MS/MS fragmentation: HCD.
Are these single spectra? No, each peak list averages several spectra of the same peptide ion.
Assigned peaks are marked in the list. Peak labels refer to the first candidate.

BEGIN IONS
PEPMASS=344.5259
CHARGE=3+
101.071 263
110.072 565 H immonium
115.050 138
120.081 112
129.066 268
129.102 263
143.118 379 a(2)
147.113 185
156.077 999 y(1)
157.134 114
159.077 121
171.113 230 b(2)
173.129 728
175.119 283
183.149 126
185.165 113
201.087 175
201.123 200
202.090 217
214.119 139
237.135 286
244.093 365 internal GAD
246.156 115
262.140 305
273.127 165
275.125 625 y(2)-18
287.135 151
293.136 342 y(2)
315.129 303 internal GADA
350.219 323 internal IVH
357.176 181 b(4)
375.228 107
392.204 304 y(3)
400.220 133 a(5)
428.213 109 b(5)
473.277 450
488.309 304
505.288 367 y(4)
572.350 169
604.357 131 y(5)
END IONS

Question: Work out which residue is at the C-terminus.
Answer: It is histidine (H).

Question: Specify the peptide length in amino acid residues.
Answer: Number of residues: 10.

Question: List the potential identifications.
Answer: LGADAVIVHH
Posterior probability: 0.99

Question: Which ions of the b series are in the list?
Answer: b2, b4 and b5.